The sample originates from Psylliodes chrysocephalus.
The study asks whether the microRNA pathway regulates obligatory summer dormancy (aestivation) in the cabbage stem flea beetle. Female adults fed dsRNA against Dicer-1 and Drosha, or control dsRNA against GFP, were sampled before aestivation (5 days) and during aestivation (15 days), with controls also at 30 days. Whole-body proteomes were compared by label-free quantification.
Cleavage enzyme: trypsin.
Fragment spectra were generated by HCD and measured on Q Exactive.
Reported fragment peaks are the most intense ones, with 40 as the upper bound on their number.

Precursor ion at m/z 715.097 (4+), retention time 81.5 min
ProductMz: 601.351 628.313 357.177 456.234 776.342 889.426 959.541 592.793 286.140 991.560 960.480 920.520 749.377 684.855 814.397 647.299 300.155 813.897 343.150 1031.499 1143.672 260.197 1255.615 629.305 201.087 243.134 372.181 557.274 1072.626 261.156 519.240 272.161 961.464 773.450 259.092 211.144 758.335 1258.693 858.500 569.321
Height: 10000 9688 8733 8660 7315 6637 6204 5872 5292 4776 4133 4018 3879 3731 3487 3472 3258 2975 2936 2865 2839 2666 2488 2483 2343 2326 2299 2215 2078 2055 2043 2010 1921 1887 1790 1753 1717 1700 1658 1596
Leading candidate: LEAEK(cam)DELQAALEEAEAALEQEENK
Probability correct: 15%
Other contenders: LE(cam)AEKDELQAALEEAEAALEQEENK (prob. 15%); LEAE(cam)KDELQAALEEAEAALEQEENK (prob. 10%); (cam)-LEAEKDELQAALEEAEAALEQEENK (prob. 10%)
Localization is not certain.
Ion assignments for the first candidate: 261.156 y2; 519.240 y4; 647.299 y5; 776.342 y6; 889.426 y7; 1031.499 y9; 243.134 b2; 372.181 b6^2+; 557.274 b9^2+; 592.793 b10^2+; 1255.615 b11; 628.313 b11^2+; 684.855 b12^2+; 749.377 b13^2+; 813.897 b14^2+; 758.335 y6-H2O; 201.087 internal EA; 259.092 internal EE; 814.397 b14^2+ isotope